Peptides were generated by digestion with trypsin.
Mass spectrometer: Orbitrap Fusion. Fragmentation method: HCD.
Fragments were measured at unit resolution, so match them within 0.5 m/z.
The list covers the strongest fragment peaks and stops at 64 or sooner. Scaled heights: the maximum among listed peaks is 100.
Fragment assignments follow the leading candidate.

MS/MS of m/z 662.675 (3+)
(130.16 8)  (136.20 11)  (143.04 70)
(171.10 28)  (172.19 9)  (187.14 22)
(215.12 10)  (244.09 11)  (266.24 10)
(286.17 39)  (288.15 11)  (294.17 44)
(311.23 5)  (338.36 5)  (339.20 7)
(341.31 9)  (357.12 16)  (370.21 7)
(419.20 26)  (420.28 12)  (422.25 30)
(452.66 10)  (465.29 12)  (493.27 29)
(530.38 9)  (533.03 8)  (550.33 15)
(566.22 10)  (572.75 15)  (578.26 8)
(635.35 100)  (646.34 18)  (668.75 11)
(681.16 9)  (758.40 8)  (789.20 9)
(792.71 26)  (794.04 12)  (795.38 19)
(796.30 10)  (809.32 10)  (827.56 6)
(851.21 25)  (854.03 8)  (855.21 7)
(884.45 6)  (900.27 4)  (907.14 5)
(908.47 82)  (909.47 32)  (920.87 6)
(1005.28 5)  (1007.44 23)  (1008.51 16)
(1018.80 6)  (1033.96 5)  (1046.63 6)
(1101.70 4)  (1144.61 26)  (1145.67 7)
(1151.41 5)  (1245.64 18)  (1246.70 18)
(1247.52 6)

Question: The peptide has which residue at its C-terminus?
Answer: Arginine (R).

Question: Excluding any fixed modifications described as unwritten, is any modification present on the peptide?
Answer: None to report.

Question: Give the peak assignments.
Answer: 419.20 [y3 +FPR], 341.31 [y5++ +FD], 795.38 [y6 +N], 908.47 [y7 +L], 1007.44 [y8 +V], 1144.61 [y9 +H], 572.75 [y9++], 1245.64 [y10 +T], 851.21 [y14++], 171.10 [b2 +GL], 286.17 [b3 +D], 143.04 [a2], 796.30 [y6 iso1], 909.47 [y7 iso1], 1008.51 [y8 iso1], 1145.67 [y9 iso1]

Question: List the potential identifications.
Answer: GLDVQDITHVLNFDFPR, probability 0.99

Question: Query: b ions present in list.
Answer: b2 and b3.